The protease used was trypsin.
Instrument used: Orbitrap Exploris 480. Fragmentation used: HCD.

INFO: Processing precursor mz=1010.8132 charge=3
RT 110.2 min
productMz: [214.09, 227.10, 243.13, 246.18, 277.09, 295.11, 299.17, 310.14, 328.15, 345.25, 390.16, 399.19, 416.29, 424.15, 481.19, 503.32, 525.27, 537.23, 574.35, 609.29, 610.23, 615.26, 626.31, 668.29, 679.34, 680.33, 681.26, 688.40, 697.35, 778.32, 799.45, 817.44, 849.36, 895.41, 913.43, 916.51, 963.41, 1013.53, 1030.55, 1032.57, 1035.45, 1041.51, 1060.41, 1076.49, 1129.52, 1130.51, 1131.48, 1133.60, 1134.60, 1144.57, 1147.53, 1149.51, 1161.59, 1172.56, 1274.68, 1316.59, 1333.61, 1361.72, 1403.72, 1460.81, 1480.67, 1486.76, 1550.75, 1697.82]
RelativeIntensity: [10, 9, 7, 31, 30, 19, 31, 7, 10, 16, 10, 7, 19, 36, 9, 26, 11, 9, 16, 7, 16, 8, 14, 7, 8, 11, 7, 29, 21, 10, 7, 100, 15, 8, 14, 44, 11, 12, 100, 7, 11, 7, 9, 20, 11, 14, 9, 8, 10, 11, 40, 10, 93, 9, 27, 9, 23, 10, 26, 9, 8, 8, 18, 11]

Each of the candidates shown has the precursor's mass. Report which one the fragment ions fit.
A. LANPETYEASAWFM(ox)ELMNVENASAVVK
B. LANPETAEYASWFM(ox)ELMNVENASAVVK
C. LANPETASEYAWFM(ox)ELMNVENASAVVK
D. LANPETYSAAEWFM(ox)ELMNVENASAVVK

Choose C, LANPETASEYAWFM(ox)ELMNVENASAVVK. b and y ions matched in the spectrum: 21 for A, 21 for B, 23 for C and 20 for D.

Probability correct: 0.99
Assignments: 227.10 (internal PE), 243.13 (internal EL), 246.18 (y2), 277.09 (internal M(ox)E), 295.11 (internal FM(ox)), 299.17 (b3), 310.14 (internal PET-H2O), 328.15 (internal PET), 345.25 (y3), 399.19 (internal PETA), 416.29 (y4), 424.15 (internal FM(ox)E), 481.19 (internal WFM(ox)), 503.32 (y5), 525.27 (b5), 537.23 (internal FM(ox)EL), 574.35 (y6), 609.29 (b6-NH3), 610.23 (internal WFM(ox)E), 615.26 (internal PETASE), 626.31 (b6), 679.34 (b7-H2O), 680.33 (b7-NH3), 688.40 (y7), 697.35 (b7), 817.44 (y8), 895.41 (b9-H2O), 913.43 (b9), 916.51 (y9), 1013.53 (y10-NH3), 1030.55 (y10), 1076.49 (b10), 1129.52 (b11-H2O), 1130.51 (b11-NH3), 1144.57 (y11-NH3), 1147.53 (b11), 1161.59 (y11), 1274.68 (y12), 1316.59 (b12-NH3), 1333.61 (b12), 1403.72 (y13), 1480.67 (b13), 1486.76 (y14-CH4SO), 1550.75 (y14), 1697.82 (y15)